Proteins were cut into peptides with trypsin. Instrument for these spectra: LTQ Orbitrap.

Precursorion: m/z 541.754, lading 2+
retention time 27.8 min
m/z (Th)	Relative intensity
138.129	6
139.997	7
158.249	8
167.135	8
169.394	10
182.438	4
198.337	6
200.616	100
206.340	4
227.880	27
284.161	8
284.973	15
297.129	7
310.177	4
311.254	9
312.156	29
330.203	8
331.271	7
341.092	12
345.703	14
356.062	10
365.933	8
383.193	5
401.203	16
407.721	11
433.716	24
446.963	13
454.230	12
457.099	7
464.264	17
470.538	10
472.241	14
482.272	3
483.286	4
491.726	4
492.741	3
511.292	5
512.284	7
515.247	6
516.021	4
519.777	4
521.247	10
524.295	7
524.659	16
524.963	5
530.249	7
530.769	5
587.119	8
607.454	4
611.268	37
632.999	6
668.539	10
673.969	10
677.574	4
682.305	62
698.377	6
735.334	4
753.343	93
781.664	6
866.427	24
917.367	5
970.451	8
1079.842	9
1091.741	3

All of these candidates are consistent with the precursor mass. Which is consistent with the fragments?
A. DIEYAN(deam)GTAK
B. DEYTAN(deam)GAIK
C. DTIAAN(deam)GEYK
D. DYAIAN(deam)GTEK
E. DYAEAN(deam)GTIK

It is C, DTIAAN(deam)GEYK. Matched b and y ions: 0 for A, 0 for B, 8 for C, 0 for D and 0 for E.

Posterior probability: 95%
Assigned peaks:
753.34 y7
682.31 y6
611.27 y5
312.16 b3-H2O
433.72 y8 2+
866.43 y8
401.20 b4
472.24 b5
454.23 b5-H2O
297.13 y5-H2O 2+
383.19 b4-H2O
310.18 y2
735.33 y7-H2O